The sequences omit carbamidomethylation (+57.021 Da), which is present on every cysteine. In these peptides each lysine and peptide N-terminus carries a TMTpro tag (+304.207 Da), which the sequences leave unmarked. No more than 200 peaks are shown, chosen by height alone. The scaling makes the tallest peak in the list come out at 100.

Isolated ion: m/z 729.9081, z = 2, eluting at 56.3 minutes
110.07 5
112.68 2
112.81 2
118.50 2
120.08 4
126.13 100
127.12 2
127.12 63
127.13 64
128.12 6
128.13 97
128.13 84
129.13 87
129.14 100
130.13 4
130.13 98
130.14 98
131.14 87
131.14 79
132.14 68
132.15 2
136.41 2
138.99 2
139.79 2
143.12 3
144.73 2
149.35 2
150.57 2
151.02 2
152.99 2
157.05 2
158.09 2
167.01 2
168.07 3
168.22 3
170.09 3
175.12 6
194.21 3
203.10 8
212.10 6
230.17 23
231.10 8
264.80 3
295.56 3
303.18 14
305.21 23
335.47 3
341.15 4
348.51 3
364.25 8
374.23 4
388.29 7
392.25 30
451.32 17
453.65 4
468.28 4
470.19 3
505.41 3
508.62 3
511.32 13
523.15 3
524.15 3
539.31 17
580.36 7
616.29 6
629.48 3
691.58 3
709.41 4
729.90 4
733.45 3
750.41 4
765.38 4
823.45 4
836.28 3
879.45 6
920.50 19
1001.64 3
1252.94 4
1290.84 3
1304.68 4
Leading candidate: SFPNEEK (very strong, 99%)
Mods: only the fixed ones
Molecular formula: C53[13C]14H105N11[15N]4O20
Monoisotopic mass: 1457.8011 Da
Error: +0.3 ppm
Share of listed intensity explained: 86%
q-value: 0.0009
Protein match: Disintegrin and metalloproteinase domain-containing protein 17 (Adam17, Q9Z0F8)
Residues: 303-309
Observed mass: 1457.802 Da
Ion assignments:
immonium F: 120.08
reporter: 126.13
reporter: 127.12
reporter: 127.12
reporter: 127.13
reporter: 128.12
reporter: 128.13
reporter: 128.13
reporter: 129.13
reporter: 129.14
reporter: 130.13
reporter: 130.13
reporter: 130.14
reporter: 131.14
reporter: 131.14
reporter: 132.14
reporter: 132.15
tag ion: 305.21
PNE internal: 341.15
a1: 364.25
b1: 392.25
y1: 451.32
PNEE internal: 470.19
a2: 511.32
b2: 539.31
y2: 580.36
y3: 709.41
parent^2+: 729.90
b4: 750.41
y4: 823.45
b5: 879.45
y5: 920.50

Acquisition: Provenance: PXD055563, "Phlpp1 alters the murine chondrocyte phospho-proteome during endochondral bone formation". In terms of species, the sample is from Mus musculus. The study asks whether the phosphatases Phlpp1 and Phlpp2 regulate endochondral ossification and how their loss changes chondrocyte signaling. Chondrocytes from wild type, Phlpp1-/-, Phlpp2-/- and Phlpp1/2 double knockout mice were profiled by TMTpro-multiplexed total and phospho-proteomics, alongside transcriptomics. Experimental condition: material: chondrocytes; extract: total protein (unenriched); fraction: 01. Proteins were cut into peptides with trypsin. Source instrument: Orbitrap Fusion Lumos.